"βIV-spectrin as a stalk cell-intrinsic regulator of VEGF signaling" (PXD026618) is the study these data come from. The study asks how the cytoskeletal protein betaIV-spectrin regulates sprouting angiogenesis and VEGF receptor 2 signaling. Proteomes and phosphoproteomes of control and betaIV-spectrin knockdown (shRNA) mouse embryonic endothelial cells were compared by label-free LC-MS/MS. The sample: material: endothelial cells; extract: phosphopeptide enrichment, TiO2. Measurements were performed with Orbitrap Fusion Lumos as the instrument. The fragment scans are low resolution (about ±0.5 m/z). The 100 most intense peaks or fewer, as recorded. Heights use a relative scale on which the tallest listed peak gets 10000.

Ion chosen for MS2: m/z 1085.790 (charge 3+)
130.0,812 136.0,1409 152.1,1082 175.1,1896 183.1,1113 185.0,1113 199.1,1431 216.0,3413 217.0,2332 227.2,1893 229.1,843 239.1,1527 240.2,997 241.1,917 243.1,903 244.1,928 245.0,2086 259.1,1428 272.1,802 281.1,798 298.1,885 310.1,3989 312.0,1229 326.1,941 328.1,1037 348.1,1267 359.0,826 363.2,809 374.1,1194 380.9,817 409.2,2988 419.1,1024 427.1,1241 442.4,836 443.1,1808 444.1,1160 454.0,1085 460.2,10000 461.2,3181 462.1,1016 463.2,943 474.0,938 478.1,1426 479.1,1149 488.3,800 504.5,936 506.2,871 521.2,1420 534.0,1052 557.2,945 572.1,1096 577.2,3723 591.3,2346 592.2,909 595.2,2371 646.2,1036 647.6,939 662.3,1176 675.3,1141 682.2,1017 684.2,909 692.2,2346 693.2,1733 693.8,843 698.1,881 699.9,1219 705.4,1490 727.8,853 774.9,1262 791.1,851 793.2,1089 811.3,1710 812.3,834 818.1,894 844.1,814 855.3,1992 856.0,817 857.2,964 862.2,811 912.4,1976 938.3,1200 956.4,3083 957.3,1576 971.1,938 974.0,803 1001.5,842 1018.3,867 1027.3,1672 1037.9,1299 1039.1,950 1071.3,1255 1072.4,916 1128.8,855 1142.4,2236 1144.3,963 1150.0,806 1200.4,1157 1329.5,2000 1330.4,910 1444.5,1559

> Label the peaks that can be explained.
175.1 y1, 363.2 y3, 460.2 y4, 591.3 y5, 692.2 y6, 855.3 y7, 956.4 y8, 1071.3 y9, 1200.4 y10, 1329.5 y11, 1444.5 y12, 239.1 b2, 310.1 b3, 409.2 b4, 595.2 b6, 298.1 b6++, 682.2 b7, 811.3 b8, 912.4 b9, 1027.3 b10, 1142.4 b11, 259.1 y2-NH3, 443.1 y4-NH3, 938.3 y8-H2O, 478.1 b5-H2O, 577.2 b6-H2O, 793.2 b14++ or b8-H2O, 136.0 Imm-Y, 461.2 y4 isotope, 592.2 y5 isotope, 812.3 b8 isotope, 957.3 y8 isotope, 1072.4 y9 isotope, 1330.4 y11 isotope

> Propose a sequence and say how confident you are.
THAVSVSETDDY(+79.97)AEIIDEEDTYTMPSTR (0.95)

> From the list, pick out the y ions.
y1, y3, y4, y5, y6, y7, y8, y9, y10, y11 and y12.

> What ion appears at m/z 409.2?
The annotation at m/z 409.2 is b4, which stands for the first 4 residues (THAV), charge 1+.